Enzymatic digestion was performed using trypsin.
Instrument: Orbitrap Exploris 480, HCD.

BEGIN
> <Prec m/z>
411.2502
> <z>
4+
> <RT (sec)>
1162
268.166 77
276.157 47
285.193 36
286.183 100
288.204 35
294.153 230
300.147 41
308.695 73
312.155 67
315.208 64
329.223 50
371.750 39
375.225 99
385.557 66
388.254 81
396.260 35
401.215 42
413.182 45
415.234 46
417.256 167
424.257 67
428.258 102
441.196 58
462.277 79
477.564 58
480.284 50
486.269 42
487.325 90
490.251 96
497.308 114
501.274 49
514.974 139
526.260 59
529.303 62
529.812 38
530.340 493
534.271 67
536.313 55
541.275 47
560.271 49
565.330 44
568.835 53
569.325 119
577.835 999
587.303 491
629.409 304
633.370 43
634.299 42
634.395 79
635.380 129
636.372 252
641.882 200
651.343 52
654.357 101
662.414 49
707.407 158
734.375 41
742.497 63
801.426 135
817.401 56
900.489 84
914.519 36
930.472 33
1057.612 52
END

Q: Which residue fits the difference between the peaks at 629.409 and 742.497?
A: The gap is 113.088, which matches leucine or isoleucine (L/I), residue mass 113.084.

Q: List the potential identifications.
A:
* VFIKPGSGNIVINKR (confidence 0.99)

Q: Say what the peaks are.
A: 286.18 is y7^3 | 315.21 is y5^2 | 371.75 is y6^2 | 385.56 is y11^3 | 396.26 is IKPG internal | 417.26 is y3 | 428.26 is y12^3 | 514.97 is y14^3 | 526.26 is PGSGNI internal | 529.30 is y10^2 | 530.34 is y4 | 568.84 is y11-H2O^2 | 569.33 is y11-NH3^2 | 577.84 is y11^2 | 629.41 is y5 | 633.37 is y12-NH3^2 | 641.88 is y12^2 | 742.50 is y6 | 900.49 is b9 | 1057.61 is y10
Probable co-eluting peptide: TKPGLFPDVEK [z=3] - 276.16 is y2 | 375.23 is y3 | 490.25 is y4 | 497.31 is b5 | 587.30 is y5 | 734.38 is y6